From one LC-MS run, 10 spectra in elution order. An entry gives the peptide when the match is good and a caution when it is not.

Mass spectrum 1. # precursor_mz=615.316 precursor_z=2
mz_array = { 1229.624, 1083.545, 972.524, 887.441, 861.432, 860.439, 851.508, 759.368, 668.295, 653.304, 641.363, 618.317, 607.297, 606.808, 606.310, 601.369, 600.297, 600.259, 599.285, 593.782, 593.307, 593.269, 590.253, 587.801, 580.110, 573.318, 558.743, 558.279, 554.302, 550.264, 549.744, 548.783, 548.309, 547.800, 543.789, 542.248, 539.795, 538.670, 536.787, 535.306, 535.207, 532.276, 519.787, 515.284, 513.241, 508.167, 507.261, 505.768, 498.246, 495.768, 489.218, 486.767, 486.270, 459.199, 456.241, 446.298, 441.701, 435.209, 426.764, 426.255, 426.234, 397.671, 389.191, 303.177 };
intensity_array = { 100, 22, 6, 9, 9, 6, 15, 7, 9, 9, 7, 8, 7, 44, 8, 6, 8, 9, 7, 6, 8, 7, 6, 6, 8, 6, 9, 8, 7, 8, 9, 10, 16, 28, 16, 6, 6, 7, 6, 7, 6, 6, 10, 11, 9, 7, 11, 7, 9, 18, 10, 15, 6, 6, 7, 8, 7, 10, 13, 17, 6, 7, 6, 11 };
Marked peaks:
- 1229.62: prec
- 606.81: prec-NH3^2+
- 303.18: y2
- 606.31: prec-H2O^2+
- 599.29: b7
- 486.27: y9^2+
- 532.28: y4
Suggested sequence: GSNLT[Dehydrated]GSVQTQR
ID confidence: doubtful
Lower-ranked matches: GSNLTGS[Dehydrated]VQTQR (doubtful); GS[Dehydrated]NLTGSVQTQR (doubtful)

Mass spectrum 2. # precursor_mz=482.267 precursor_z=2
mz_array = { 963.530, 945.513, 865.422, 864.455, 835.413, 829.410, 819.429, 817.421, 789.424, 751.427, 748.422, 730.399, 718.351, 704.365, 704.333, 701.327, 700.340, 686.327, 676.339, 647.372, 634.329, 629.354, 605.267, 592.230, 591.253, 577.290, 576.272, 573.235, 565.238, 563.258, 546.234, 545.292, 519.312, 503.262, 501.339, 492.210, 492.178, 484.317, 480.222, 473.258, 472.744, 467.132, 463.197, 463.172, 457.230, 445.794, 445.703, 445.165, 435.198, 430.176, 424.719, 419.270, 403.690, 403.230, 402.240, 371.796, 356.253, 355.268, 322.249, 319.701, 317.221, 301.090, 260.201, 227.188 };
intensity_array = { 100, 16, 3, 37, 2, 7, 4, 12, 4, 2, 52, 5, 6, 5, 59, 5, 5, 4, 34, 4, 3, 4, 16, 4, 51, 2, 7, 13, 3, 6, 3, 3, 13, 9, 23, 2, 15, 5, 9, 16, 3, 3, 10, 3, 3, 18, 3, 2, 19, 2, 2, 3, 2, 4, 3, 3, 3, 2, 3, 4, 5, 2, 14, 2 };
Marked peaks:
- 963.53: prec
- 704.33: b6
- 591.25: b5
- 864.46: y7
- 676.34: a6
- 501.34: y4
- 435.20: a4
- 473.26: prec-H2O^2+
- 260.20: y2
- 573.24: b5-H2O
- 817.42: b7
- 463.20: b4
- 563.26: a5
- 484.32: y4-NH3
- 686.33: b6-H2O
- 789.42: a7
- 319.70: y5^2+
- 356.25: y3-NH3
- 355.27: y3-H2O
Suggested sequence: VD[Dehydrated]EHQLIK
ID confidence: tentative
Lower-ranked matches: VDE[Dehydrated]HQLIK (tentative)
Protein's organism: Caulobacter vibrioides

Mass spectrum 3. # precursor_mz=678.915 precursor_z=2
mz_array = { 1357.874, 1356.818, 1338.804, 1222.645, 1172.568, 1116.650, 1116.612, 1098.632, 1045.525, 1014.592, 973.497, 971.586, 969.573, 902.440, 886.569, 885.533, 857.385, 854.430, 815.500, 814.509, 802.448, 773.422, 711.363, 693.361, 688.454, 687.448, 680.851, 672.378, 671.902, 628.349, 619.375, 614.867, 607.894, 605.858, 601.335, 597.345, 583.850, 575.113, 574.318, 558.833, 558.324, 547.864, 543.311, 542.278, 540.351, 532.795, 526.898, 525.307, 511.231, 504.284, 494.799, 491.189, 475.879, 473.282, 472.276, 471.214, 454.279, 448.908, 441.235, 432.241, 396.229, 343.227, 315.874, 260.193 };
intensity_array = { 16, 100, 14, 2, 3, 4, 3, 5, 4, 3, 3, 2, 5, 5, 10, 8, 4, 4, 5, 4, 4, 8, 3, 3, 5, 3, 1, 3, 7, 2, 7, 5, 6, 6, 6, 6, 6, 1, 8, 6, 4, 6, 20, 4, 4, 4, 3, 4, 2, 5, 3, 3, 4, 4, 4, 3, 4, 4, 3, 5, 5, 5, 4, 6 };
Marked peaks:
- 1356.82: prec
- 543.31: b5
- 260.19: y2
- 597.35: b11-NH3^2+
- 605.86: b11^2+
- 1098.63: y10-NH3
- 614.87: y11^2+
- 969.57: b9
- 343.23: b3
- 525.31: b5-H2O
- 558.32: y10^2+
- 814.51: y7
- 472.28: b4
- 1014.59: y9
Suggested sequence: KLTEAGAK[Carbamidomethyl]IQIK
ID confidence: tentative
Lower-ranked matches: n/a

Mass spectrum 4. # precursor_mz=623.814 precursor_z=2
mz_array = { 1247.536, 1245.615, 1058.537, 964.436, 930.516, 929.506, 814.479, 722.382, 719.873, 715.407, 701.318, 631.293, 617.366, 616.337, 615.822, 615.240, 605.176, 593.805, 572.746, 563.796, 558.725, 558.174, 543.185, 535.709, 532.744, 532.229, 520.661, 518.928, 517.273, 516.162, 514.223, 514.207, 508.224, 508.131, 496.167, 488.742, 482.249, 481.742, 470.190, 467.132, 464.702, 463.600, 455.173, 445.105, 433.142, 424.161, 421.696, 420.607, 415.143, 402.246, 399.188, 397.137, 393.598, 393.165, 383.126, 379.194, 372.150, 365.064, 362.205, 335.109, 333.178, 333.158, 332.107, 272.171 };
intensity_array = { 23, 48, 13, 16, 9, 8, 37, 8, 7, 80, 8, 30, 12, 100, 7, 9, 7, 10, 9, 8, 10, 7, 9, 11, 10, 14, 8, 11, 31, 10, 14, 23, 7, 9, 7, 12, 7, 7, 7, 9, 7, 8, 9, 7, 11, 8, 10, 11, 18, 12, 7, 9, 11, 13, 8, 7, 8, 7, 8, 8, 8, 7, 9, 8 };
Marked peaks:
- 616.34: y6
- 715.41: y7
- 814.48: y8
- 517.27: y5
- 631.29: b6
- 514.21: b5-H2O
- 415.14: b4-H2O
- 532.23: b5
- 1058.54: y10
- 402.25: y4
- 332.11: SED internal
- 930.52: y9 13C
- 929.51: y9
Suggested sequence: TSEDVVVN[Deamidated]AVGR
ID confidence: confident
Lower-ranked matches: n/a
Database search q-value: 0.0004
Protein's organism: Caulobacter vibrioides
Order not shown by the fragments: T1-S2, A9-R12

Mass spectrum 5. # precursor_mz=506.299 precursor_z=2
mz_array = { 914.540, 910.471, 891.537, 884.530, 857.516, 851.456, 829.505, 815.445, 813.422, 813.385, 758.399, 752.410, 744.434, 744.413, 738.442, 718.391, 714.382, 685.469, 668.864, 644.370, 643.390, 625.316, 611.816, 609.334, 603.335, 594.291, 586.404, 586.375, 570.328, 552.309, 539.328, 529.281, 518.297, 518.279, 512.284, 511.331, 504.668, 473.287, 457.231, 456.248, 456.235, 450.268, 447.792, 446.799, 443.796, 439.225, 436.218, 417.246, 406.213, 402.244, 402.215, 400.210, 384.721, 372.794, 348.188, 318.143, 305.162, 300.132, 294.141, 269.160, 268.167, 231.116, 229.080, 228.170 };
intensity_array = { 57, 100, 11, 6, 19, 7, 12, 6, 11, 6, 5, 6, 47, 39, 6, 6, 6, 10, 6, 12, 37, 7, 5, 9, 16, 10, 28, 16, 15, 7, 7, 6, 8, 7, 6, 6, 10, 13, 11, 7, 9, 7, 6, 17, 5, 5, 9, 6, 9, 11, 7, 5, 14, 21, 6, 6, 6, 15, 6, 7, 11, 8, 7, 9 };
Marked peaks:
- 914.54: y9
- 744.43: y7
- 643.39: y6
- 857.52: y8
- 586.38: y5
- 473.29: y4
- 268.17: b3
- 402.24: y3
- 456.25: y4-NH3
- 539.33: b6
Suggested sequence: PGLTGLAQVR
ID confidence: confident
Lower-ranked matches: n/a
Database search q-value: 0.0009
Protein's organism: Caulobacter vibrioides
Order not shown by the fragments: Q8-R10

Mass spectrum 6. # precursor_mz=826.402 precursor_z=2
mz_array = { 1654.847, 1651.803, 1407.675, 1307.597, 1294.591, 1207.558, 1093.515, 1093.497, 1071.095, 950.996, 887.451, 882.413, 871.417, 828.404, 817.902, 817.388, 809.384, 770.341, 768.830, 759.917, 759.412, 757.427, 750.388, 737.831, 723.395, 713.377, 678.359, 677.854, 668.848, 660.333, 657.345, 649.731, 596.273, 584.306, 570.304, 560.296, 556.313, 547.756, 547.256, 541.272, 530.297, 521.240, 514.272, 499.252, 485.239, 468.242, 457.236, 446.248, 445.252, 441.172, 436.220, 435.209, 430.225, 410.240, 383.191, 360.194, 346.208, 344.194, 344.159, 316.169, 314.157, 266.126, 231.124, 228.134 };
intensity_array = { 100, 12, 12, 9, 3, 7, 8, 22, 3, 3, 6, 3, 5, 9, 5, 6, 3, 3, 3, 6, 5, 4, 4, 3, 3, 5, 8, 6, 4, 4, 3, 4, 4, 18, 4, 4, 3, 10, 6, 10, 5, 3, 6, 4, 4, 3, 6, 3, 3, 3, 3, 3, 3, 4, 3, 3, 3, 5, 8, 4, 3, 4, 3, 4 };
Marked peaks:
- 1407.68: y12
- 1651.80: prec
- 541.27: b5-H2O
- 1093.52: y9
- 1207.56: y10
- 547.26: y9^2+
- 817.39: prec-H2O^2+
- 871.42: b8
- 344.19: b3
- 817.90: prec-NH3^2+
- 445.25: b4
- 882.41: y7
Suggested sequence: IMVTNPNTC[Carbamidomethyl]GLFER
ID confidence: leaning
Lower-ranked matches: n/a

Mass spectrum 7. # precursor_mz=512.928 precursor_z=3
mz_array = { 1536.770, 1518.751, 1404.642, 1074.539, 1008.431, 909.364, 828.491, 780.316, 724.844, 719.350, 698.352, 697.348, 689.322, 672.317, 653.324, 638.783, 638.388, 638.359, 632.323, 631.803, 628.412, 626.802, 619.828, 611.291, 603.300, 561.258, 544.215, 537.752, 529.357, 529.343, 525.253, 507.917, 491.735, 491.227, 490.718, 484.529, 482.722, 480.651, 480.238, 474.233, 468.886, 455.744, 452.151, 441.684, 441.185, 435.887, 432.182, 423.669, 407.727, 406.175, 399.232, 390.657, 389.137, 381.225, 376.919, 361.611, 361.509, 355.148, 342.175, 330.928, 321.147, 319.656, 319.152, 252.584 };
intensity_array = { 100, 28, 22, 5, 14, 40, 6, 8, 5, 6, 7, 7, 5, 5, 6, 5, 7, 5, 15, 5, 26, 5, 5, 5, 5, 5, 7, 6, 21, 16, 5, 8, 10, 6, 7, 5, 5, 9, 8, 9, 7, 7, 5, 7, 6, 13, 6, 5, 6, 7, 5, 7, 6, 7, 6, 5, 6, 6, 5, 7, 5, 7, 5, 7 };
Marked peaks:
- 1536.77: prec
- 909.36: b8
- 628.41: y5
- 529.34: y4
- 1008.43: b9
- 780.32: b7
- 828.49: y7
- 653.32: y11-H2O^2+
- 719.35: y12^2+
- 399.23: y3-NH3
- 482.72: y8-NH3^2+
- 342.18: b3
Suggested sequence: VNQLTDAEVLQIR with a calcium ion in place of two protons (+37.947 Da) (unlocalised)
ID confidence: fairly confident
Lower-ranked matches: n/a
Protein's organism: Caulobacter vibrioides

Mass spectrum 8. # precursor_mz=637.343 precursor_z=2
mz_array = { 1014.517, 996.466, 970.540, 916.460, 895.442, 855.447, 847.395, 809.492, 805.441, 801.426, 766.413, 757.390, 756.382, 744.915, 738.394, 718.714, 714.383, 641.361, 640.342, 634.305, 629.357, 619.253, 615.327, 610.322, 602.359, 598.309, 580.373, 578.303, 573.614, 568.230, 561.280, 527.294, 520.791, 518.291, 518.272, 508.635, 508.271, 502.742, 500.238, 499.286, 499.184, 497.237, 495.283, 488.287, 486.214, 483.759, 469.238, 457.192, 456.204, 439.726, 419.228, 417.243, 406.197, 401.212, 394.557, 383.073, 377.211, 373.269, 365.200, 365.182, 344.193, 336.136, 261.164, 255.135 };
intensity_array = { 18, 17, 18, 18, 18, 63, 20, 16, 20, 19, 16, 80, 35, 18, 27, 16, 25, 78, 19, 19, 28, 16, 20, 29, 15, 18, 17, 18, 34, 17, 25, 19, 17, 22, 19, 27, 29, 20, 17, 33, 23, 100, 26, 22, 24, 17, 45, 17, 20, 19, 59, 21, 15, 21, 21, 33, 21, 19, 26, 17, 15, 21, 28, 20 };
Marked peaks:
- 641.36: y6
- 855.45: y8
- 419.23: b4
- 756.38: y7
- 518.29: b5
- 401.21: b4-H2O
- 1014.52: b10
Suggested sequence: GTFLVDPQGVIQ
ID confidence: tentative
Lower-ranked matches: n/a

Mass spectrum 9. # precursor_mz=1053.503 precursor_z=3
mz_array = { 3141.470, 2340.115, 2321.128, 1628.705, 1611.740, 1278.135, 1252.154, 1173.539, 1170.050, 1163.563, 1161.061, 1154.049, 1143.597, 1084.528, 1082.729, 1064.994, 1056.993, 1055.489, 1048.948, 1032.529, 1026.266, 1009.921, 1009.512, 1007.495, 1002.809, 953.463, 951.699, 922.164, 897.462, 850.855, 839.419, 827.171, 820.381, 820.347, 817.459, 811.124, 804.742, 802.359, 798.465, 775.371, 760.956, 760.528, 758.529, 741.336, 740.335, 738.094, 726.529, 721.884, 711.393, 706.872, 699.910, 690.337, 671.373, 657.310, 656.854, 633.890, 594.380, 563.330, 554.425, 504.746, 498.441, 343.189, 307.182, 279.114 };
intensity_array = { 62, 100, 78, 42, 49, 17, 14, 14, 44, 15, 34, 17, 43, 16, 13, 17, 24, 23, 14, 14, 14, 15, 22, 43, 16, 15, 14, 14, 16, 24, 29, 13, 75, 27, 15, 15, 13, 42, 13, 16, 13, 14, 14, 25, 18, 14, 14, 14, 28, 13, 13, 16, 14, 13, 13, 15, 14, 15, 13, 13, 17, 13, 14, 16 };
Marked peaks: no assignments
Suggested sequence: unknown

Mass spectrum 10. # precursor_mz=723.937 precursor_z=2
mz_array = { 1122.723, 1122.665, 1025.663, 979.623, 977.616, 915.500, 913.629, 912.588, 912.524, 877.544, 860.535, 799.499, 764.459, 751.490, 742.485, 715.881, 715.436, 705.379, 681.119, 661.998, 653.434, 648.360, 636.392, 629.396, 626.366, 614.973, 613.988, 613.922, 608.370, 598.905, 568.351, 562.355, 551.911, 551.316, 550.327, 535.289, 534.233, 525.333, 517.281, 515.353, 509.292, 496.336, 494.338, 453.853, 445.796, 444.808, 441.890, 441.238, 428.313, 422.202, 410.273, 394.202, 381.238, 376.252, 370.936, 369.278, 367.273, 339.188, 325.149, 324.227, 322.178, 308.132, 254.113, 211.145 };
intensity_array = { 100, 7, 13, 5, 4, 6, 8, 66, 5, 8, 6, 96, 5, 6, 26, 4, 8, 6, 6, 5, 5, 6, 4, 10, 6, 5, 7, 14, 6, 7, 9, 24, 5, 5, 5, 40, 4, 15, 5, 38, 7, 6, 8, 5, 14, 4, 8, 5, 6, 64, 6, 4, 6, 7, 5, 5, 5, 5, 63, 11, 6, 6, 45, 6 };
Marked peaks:
- 1122.72: y11
- 799.50: y8
- 912.59: y9
- 422.20: b5
- 325.15: b4
- 254.11: b3
- 535.29: b6
- 515.35: y5
- 742.49: y7
- 1025.66: y10
- 324.23: PLL internal
- 629.40: y6
- 715.44: prec-NH3^2+
- 648.36: b7
- 915.50: b10-NH3
- 705.38: b8
- 211.15: PL internal
- 608.37: PLLGLN internal
- 517.28: b6-H2O
Suggested sequence: VN[Ammonia-loss]GAPLLGLNGIVVK
ID confidence: leaning
Lower-ranked matches: n/a

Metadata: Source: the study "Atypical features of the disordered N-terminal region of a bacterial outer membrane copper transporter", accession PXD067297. Sample species: Caulobacter vibrioides NA1000. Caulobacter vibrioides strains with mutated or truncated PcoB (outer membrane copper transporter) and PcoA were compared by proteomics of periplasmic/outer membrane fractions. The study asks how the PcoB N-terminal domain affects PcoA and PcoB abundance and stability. Conditions of this sample: strain: NA1000; medium: PYE. Protease: trypsin. The instrument used was timsTOF Pro.